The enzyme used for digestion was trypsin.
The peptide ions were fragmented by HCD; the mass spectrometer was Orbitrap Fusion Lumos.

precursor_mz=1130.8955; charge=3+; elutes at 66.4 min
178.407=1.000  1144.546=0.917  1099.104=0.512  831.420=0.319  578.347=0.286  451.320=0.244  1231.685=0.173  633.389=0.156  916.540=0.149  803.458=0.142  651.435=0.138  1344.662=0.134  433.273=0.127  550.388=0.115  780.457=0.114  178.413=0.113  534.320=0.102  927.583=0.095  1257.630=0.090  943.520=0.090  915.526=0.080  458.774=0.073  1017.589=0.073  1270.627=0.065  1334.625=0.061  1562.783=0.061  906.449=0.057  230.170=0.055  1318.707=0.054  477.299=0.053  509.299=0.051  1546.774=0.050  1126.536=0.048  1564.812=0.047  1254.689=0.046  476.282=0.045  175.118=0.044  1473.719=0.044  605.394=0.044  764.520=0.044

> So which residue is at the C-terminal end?
Arginine, i.e. R.

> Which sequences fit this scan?
[TMTpro]-ATTPQLTDVSEDLDQQSLPSEPEETLSR
Assignment confidence: 99%

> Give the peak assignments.
175.12 → y1
476.28 → y4
831.42 → y7
1144.55 → y10
1257.63 → y11
1344.66 → y12
477.30 → b2
578.35 → b3
803.46 → b5
916.54 → b6
1017.59 → b7
1231.69 → b9
1318.71 → b10
1562.78 → b12
1126.54 → y10-H2O

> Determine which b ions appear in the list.
b2, b3, b5, b6, b7, b9, b10 and b12.

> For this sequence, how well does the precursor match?
The calculated m/z comes out at 1130.8955, for an error of 0.0 ppm.